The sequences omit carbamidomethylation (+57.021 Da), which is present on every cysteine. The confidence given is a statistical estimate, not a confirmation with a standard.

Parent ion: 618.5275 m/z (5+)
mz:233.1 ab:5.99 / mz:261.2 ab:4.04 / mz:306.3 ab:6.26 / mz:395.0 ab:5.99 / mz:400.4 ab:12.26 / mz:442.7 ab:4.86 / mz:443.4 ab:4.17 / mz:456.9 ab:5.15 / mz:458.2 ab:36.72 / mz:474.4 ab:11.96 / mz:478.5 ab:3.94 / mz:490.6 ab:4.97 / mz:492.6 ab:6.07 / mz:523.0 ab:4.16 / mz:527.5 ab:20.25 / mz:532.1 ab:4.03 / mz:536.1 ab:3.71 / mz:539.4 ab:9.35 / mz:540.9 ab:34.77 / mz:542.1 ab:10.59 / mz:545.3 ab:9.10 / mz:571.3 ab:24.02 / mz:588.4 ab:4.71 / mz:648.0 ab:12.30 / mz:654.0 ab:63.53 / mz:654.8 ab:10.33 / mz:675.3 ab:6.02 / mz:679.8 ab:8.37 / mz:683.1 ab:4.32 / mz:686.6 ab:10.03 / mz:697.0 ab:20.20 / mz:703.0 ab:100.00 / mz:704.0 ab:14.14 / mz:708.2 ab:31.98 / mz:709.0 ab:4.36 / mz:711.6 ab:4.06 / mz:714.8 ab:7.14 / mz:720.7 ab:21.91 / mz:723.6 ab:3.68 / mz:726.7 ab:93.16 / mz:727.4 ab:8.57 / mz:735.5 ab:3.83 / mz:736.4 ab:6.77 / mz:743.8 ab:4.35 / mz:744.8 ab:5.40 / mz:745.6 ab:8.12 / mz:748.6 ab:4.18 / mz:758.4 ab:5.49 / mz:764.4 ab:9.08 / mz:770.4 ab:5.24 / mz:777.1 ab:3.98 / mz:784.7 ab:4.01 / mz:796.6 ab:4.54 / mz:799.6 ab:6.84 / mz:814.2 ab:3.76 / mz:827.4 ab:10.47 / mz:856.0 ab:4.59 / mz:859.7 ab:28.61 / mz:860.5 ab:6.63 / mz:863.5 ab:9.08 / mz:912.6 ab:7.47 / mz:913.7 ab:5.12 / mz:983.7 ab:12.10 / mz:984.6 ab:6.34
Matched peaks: 474.4 [y(4)], 748.6 [y(6) +HH], 540.9 [y(10)^2], 686.6 [y(12)^2 +YK], 856.0 [y(15)^2 +SHD], 571.3 [y(15)^3], 654.0 [y(17)^3 +TF], 703.0 [y(18)^3 +F], 726.7 [y(19)^3 +A], 764.4 [y(20)^3 +L], 863.5 [y(23)^3 +AEP], 261.2 [b(2) +FL], 799.6 [b(7)], 400.4 [b(7)^2], 912.6 [b(8) +L], 983.7 [b(9) +A], 859.7 [b(15)^2], 233.1 [a(2)], 545.3 [a(5)], 913.7 [b(8) 13C], 984.6 [b(9) 13C]
Peptide call: FLLKAEPLAFTFSHDYKGSTSHHLVSR
ID confidence: 99%
PTMs: none
Chemical formula: C143H214N38O39
Source protein: Apolipoprotein B-100 (APOB, P04114)
Protein positions: 1931-1957
Protein's organism: Homo sapiens
Neutral mass: 3087.601 Da
Order not shown by the fragments: F1-L2, L3-K4, A5-P7, T11-F12, S13-D15, Y16-K17, G18-S21, L24-R27

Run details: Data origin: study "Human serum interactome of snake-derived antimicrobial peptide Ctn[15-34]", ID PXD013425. The sample originates from Homo sapiens. Cleavage enzyme: trypsin. Mass spectrometer LTQ Orbitrap Velos, fragmentation CID. Fragment m/z values are accurate only to about 0.5.